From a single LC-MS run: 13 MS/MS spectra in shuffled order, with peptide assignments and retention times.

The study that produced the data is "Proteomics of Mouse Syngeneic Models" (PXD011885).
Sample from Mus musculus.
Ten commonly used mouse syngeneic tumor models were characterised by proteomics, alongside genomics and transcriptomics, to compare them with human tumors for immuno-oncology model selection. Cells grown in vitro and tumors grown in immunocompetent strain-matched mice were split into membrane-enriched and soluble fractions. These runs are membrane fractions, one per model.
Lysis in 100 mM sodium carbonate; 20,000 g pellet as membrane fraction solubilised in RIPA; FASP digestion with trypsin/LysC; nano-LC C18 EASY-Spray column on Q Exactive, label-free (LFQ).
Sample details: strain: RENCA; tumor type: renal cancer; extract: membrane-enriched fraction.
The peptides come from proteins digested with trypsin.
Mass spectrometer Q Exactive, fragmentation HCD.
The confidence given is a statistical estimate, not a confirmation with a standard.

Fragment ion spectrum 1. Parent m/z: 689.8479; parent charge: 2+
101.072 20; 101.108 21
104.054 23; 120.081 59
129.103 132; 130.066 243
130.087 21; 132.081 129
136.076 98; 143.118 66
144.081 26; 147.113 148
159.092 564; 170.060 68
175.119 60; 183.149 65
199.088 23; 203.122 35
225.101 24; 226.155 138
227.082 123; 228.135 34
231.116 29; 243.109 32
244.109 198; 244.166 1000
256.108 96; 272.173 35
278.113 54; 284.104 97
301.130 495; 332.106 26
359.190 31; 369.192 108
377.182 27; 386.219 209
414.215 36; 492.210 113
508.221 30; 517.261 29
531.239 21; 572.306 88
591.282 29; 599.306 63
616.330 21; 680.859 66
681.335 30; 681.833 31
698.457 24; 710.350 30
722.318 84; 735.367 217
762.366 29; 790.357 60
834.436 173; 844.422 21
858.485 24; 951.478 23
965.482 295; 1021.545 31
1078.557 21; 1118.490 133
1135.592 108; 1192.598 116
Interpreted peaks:
  244.166 y2
  159.092 immonium W
  301.130 b3
  965.482 y8
  735.367 y6
  386.219 a4
  244.109 b2
  834.436 y7
  147.113 y1
  226.155 y2-H2O
  1118.490 b10-NH3
  129.103 y1-H2O
  1192.598 y11
  492.210 internal YNVD
  1135.592 y10
  136.076 immonium Y
  572.306 y5
  278.113 internal YN
  414.215 b4
  203.122 internal MV-CO
  228.135 internal GGI
  359.190 y3
  681.833 precursor-NH3^2+i
  508.221 internal MVYN
  681.335 precursor-NH3^2
  231.116 internal MV
  377.182 internal VYN
  104.054 immonium M
  130.087 y1-NH3
  1078.557 y9
  101.108 immonium K
Suggested sequence: WGGIMVYNVDPK
Confidence: confident, 99%
RT (min): 93.8

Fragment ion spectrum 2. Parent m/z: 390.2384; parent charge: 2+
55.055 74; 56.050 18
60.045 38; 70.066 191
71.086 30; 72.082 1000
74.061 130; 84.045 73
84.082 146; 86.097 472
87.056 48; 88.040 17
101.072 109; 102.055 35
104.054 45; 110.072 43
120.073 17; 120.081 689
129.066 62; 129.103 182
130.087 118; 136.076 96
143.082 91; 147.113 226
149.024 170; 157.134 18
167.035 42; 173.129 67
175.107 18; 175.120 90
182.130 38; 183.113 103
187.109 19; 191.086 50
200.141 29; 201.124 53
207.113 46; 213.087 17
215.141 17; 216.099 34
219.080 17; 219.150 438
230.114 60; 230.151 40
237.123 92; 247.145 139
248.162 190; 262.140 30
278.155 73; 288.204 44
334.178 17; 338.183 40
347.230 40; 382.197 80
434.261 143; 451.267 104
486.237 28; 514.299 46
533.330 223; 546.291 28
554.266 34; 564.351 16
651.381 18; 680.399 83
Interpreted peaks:
  72.082 immonium V
  120.081 immonium F
  219.150 a2
  147.113 y1
  533.330 y5
  248.162 y2
  129.103 y1-H2O
  84.082 immonium K-NH3
  434.261 y4
  247.145 b2
  74.061 immonium T
  130.087 y1-NH3
  183.113 internal VT-H2O
  680.399 y6
  173.129 internal VT-CO
  201.124 internal VT
  514.299 b5-H2O
  347.230 y3
  230.151 y2-H2O
  60.045 immonium S
  187.109 internal VS
  334.178 internal FVS
Suggested sequence: VFVSVTK
Confidence: confident, 99%
RT (min): 48.5

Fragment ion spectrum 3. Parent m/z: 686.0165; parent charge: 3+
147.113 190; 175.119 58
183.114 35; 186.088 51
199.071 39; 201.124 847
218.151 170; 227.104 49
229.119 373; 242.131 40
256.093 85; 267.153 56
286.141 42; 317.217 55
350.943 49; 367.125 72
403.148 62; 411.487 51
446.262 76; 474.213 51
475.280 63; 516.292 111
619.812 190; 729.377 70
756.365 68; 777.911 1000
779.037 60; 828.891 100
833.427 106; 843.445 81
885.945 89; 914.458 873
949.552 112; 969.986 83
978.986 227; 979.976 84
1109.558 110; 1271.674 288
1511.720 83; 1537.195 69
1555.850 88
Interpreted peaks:
  777.911 y13^2
  914.458 y16^2
  201.124 a2
  229.119 b2
  1271.674 y10
  978.986 y17^2
  147.113 y1
  218.151 y2
  833.427 y14-H2O^2
  885.945 y15^2
  969.986 y17-H2O^2
  446.262 y4
  729.377 y12^2
  403.148 internal EGSE
  317.217 y3
  227.104 internal EP
  286.141 b3
Suggested sequence: VEGSEPSVTYYRLEEVAK
Confidence: confident, 99%
RT (min): 80.1

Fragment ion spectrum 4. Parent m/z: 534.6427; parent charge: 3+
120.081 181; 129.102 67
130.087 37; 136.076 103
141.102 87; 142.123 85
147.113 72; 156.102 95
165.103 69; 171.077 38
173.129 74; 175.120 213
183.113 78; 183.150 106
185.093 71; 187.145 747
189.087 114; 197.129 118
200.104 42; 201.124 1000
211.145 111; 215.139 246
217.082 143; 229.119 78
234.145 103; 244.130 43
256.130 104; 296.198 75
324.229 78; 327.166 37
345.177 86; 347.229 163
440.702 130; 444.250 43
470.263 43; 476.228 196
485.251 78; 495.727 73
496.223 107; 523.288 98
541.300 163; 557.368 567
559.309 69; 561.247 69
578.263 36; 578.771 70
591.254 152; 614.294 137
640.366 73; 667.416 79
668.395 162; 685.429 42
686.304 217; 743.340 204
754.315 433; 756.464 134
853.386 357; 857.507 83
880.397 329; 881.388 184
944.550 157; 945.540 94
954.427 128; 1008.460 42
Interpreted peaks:
  187.145 a2
  557.368 y5
  215.139 b2
  541.300 b6-H2O
  347.229 y3
  668.395 y6-NH3
  944.550 y9
  756.464 y7
  197.129 b2-H2O
  234.145 y2
  345.177 internal TTAA
  857.507 y8
  667.416 y6-H2O
  324.229 internal PIL
  640.366 b7-H2O
  147.113 y1
  559.309 b6
  129.102 y1-H2O
  470.263 b5-H2O
  244.130 internal TAA
  685.429 y6
  130.087 y1-NH3
Suggested sequence: TLTTAAVSTAQPILSK
Confidence: confident, 99%
RT (min): 80.9

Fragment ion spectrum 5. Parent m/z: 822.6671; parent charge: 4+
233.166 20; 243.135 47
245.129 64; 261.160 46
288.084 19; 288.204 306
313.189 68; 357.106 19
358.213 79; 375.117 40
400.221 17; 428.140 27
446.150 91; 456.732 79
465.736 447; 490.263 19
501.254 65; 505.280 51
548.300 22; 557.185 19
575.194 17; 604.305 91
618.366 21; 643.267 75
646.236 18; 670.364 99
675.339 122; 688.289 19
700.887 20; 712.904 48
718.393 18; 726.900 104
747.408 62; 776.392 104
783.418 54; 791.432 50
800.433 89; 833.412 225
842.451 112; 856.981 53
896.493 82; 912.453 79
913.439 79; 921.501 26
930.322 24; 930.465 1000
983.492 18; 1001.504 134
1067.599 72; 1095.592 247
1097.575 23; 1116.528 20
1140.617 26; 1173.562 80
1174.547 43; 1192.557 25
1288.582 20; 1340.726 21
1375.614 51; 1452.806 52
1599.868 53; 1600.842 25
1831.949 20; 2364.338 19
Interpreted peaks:
  930.465 y9
  465.736 y9^2
  288.204 y2
  1095.592 b11
  833.412 y8
  1001.504 y10
  675.339 y6
  842.451 b8
  726.900 b14^2
  776.392 y7
  670.364 b13^2
  604.305 y5
  800.433 b15^2
  1173.562 y12
  456.732 y9-H2O^2
  912.453 y9-H2O
  913.439 y9-NH3
  358.213 internal PFL
  1067.599 a11
  313.189 b3
  501.254 y10^2
  245.129 internal PF
  747.408 internal PFLFLE
  856.981 b16^2
  1599.868 b15
  1452.806 b14
  505.280 internal PFLF
  1375.614 y14
  791.432 b15-H2O^2
  243.135 internal LE
  261.160 internal FL
  375.117 internal SDGD
  921.501 b17^2
  548.300 b11^2
  618.366 internal PFLFL
  1116.528 y11
  1288.582 y13
  233.166 internal FL-CO
  490.263 y4
  288.084 internal DGD
  983.492 y10-H2O
  718.393 b14-NH3^2
  400.221 b4
Suggested sequence: AQLSQGTRPGVPFLFLEASDGDAPGTANSDLR
Confidence: confident, 99%
RT (min): 111.9

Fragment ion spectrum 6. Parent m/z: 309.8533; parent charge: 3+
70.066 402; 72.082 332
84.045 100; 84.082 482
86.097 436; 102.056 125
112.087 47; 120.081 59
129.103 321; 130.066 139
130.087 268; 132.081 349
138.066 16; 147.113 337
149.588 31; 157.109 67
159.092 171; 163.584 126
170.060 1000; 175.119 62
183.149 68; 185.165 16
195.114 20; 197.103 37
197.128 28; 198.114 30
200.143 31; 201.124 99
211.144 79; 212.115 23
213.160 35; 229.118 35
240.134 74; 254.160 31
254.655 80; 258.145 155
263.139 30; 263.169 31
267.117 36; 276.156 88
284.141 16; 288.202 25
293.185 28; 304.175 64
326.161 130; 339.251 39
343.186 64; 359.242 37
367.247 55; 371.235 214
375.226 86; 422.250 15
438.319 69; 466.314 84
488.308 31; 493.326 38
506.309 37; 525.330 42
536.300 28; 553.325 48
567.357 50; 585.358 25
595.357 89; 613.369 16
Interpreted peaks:
  84.082 immonium K-NH3
  86.097 immonium L/I
  70.066 immonium P
  147.113 y1
  72.082 immonium V
  129.103 y1-H2O
  130.087 y1-NH3
  371.235 y6^2
  159.092 immonium W
  258.145 y2-H2O
  326.161 b2-NH3
  163.584 b2-NH3^2
  102.056 immonium E
  84.045 immonium E-H2O
  201.124 internal VE-CO
  276.156 y2
  375.226 y3
  466.314 internal RPLV
  211.144 internal PL
  183.149 internal PL-CO
  343.186 b2
  304.175 precursor-NH3^3
  367.247 internal RPL
  553.325 b4
  112.087 immonium R-NH3
  525.330 a4
  213.160 internal LV
  229.118 internal VE
  254.160 internal RP
  488.308 y4
  293.185 y5^2
  536.300 b4-NH3
  585.358 y5
  185.165 internal LV-CO
Suggested sequence: WRPLVEK
Confidence: confident, 99%
RT (min): 46.4

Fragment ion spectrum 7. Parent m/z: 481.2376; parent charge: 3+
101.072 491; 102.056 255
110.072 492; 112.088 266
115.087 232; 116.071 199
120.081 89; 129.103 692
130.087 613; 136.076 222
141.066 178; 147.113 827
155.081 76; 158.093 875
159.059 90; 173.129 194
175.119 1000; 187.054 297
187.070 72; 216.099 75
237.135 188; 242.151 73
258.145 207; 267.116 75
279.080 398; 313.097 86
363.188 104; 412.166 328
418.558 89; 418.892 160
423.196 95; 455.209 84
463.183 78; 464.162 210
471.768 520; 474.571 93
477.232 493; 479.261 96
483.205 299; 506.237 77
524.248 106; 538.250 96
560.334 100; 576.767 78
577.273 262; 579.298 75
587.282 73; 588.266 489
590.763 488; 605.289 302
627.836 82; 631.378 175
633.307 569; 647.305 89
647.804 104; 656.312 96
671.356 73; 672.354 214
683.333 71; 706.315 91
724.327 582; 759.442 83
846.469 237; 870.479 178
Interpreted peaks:
  147.113 y1
  129.103 y1-H2O
  130.087 y1-NH3
  724.327 b7
  477.232 y4
  110.072 immonium H
  101.072 immonium Q
  588.266 y5-NH3
  605.289 y5
  577.273 b6-H2O
  102.056 immonium E
  258.145 a3
  524.248 b5
  363.188 y3
  423.196 b4
  706.315 b7-H2O
  506.237 b5-H2O
  587.282 y5-H2O
  187.070 b2
Suggested sequence: ADVHTAELQNSEK
Confidence: confident, 99%
RT (min): 35.8

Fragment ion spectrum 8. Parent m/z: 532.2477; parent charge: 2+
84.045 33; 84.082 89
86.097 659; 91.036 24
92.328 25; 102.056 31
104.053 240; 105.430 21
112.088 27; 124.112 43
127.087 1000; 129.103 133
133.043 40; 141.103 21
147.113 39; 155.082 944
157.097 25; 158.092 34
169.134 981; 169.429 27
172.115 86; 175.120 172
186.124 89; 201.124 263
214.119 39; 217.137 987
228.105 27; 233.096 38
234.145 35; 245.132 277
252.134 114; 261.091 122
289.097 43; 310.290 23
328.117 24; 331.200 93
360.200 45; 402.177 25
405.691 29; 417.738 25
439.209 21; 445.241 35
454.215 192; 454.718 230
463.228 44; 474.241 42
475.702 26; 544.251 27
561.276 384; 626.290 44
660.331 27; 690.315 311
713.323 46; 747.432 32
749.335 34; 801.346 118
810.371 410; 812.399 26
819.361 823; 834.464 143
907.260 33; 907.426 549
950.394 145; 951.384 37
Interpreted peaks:
  217.137 a2
  819.361 y7
  86.097 immonium L/I
  561.276 y5
  690.315 y6
  245.132 b2
  104.053 immonium M
  175.120 y1
  950.394 y8
  801.346 y7-H2O
  360.200 y3
  474.241 y4
  158.092 y1-NH3
  84.045 immonium E-H2O
  102.056 immonium E
  544.251 y5-NH3
  112.088 immonium R-NH3
  475.702 y8^2
Suggested sequence: LMEESNANR
Confidence: confident, 99%
Probable co-eluting peptide: GPPPSYGGSSR (2+, m/z 531.26): b2 155.082, b3 252.134, y5 463.228, y6 626.290, b8 713.323, y8 810.371, y9 907.426
RT (min): 29.9

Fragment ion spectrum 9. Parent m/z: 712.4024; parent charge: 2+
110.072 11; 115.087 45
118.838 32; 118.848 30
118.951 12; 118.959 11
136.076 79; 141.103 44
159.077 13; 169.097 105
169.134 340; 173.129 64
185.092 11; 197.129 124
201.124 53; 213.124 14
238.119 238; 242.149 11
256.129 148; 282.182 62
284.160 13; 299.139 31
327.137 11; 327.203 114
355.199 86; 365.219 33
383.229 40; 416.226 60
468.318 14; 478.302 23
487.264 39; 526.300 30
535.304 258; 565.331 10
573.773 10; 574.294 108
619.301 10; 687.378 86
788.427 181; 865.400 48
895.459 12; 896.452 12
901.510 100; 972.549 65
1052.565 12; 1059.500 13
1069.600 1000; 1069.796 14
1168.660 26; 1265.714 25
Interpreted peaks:
  1069.600 y11
  169.134 internal PV-CO
  535.304 y11^2
  238.119 b3-H2O
  788.427 y8
  256.129 b3
  197.129 internal PV
  327.203 a4
  574.294 y6
  169.097 internal PA
  901.510 y9
  355.199 b4
  687.378 y7
  972.549 y10
  173.129 internal LS-CO
  282.182 internal PAL
  416.226 y4
  201.124 internal LS
  141.103 internal PA-CO
  383.229 internal PALT
  487.264 y5
  365.219 internal PVPA
  526.300 y11-H2O^2
  1168.660 y12
  1265.714 y13
  478.302 internal PVPAL
  284.160 internal SPV
  159.077 b2
  1052.565 y11-NH3
  185.092 internal SP
Suggested sequence: ASPVPALTLSAGPSR
Confidence: confident, 99%
RT (min): 82.1

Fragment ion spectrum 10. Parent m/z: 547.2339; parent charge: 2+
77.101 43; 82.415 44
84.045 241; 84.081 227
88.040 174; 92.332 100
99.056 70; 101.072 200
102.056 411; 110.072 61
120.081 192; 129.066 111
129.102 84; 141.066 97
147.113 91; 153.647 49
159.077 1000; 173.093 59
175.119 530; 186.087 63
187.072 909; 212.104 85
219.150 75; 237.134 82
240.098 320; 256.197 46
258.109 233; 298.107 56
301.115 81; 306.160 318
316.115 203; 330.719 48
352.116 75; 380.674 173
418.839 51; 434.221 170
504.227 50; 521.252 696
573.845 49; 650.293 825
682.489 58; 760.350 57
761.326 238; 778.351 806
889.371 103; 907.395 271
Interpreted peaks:
  159.077 a2
  187.072 b2
  650.293 y5
  778.351 y6
  521.252 y4
  175.119 y1
  102.056 immonium E
  240.098 internal EQ-H2O
  306.160 y2
  907.395 y7
  84.045 immonium E-H2O
  761.326 y6-NH3
  258.109 internal EQ
  316.115 b3
  101.072 immonium Q
  88.040 a1
  380.674 y6-H2O^2
  434.221 y3
  760.350 y6-H2O
  298.107 b3-H2O
  504.227 y4-NH3
Suggested sequence: DAEQESQMR
Confidence: confident, 99%
RT (min): 29.4

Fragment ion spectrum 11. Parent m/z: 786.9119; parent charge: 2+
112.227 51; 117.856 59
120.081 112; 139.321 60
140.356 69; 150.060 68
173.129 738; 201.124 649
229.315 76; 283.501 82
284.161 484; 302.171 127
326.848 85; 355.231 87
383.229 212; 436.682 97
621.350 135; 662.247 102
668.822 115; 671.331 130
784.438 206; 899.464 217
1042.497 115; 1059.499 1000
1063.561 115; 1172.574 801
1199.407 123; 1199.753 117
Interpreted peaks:
  1059.499 y8
  1172.574 y9
  173.129 a2
  201.124 b2
  284.161 b3-H2O
  899.464 y7
  383.229 b4-H2O
  784.438 y6
  302.171 b3
  120.081 immonium F
Suggested sequence: SITVIC[Carbamidomethyl]DFYSLVR
Confidence: confident, 99%
RT (min): 123.8

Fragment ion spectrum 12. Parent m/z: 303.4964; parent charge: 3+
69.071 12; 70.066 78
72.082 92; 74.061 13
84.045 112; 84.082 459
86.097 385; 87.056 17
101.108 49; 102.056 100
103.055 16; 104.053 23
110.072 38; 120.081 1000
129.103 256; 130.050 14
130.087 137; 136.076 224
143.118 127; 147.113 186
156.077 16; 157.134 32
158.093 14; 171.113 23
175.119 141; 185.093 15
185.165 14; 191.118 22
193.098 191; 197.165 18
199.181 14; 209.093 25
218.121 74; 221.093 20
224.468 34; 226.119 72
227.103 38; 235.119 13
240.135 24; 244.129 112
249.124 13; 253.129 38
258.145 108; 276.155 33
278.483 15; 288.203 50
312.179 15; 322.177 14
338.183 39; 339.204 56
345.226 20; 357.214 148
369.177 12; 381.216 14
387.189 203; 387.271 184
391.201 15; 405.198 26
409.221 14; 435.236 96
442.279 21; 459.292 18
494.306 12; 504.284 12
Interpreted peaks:
  120.081 immonium F
  84.082 immonium K-NH3
  86.097 immonium L/I
  129.103 y1-H2O
  387.189 y3-H2O
  147.113 y1
  357.214 b3
  130.087 y1-NH3
  84.045 immonium E-H2O
  244.129 b2
  258.145 y2-H2O
  102.056 immonium E
  226.119 b2-H2O
  339.204 b3-H2O
  101.108 a1
  227.103 b2-NH3
  276.155 y2
  405.198 y3
  74.061 y1^2
  504.284 b4
Suggested sequence: KDLFEEK
Confidence: fairly confident, 85%
Other candidates: KDIFEEK, doubtful, 15%
These differ only by I and L, which have the same mass.
RT (min): 37.5

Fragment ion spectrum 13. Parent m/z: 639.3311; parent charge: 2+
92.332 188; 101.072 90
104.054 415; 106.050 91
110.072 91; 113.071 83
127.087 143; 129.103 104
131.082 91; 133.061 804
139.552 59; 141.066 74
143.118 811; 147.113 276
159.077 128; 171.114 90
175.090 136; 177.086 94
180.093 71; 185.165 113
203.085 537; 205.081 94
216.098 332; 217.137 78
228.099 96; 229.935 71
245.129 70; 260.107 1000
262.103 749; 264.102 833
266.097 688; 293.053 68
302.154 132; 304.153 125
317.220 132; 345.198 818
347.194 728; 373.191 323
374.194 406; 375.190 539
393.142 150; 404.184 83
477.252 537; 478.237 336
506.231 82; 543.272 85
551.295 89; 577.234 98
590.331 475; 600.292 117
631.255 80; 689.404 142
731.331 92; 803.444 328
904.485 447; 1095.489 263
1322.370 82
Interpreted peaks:
  345.198 y6^2
  477.252 y4
  590.331 y5
  904.485 y8
  803.444 y7
  373.191 internal VIC[Carbamidomethyl]
  147.113 y1
  689.404 y6
  317.220 y3
  159.077 b2
  129.103 y1-H2O
  228.099 b3-H2O
  131.082 a2
  101.072 immonium Q
  551.295 y10-H2O^2
  141.066 b2-H2O
Suggested sequence: GTSQTNVIC[Carbamidomethyl]GLK
Confidence: confident, 99%
RT (min): 58.5